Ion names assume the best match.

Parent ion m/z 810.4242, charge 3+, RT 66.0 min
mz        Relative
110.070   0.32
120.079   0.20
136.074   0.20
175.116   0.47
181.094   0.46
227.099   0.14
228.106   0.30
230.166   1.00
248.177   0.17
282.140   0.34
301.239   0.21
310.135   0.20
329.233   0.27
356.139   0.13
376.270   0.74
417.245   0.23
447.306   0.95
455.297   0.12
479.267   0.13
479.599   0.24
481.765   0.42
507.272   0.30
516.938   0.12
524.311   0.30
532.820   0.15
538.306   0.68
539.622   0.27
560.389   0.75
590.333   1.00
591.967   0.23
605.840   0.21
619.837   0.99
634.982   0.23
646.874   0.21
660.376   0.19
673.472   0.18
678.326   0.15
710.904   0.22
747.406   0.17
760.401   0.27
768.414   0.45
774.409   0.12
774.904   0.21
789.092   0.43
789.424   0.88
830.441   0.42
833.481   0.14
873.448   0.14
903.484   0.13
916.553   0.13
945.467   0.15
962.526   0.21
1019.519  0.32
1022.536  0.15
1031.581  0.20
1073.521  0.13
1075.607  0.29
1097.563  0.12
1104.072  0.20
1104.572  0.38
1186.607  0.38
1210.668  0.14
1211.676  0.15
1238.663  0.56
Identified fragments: 175.12 (y1), 660.38 (y5), 747.41 (y6), 329.23 (b1), 532.82 (b5^2), 590.33 (b6^2), 646.87 (b7^2), 710.90 (b8^2), 768.41 (b9^2), 830.44 (y7-CH4SO), 945.47 (y8-CH4SO), 1073.52 (y9-CH4SO), 1186.61 (y10-CH4SO), 524.31 (b5-NH3^2), 301.24 (a1), 789.09 (precursor-CH4SO^3), 136.07 (immonium Y), 230.17 (intact tag), 789.42 (precursor-CH4SO^3 isotope)
Proposed peptide: [+229.1629]-VYSK[+229.1629]QDLQDM[+15.9949]SQMILR 99%
Mods: a TMT 6/10/11-plex tag on the N-terminus, a TMT 6/10/11-plex tag on K4 and oxidation on M10
Calculated mass: 2428.2860 Da
Precursor mass error: -14.5 ppm
Intensity explained: 36%
Cleavages seen: 9 of 15
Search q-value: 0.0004
Taxon: Mus musculus
Stretches of unproven order: Y2-Q5, Q12-L15

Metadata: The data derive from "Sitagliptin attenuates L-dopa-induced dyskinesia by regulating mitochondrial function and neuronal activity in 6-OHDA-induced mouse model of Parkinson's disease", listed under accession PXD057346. Organism(s): Mus musculus. Experimental condition: run type: fraction series; material: striatum; mixed conditions: vehicle + L-dopa and sitagliptin + L-dopa; fraction: fraction 11. Digestion was done with trypsin. Recorded with HCD fragmentation (instrument: Orbitrap Exploris 240).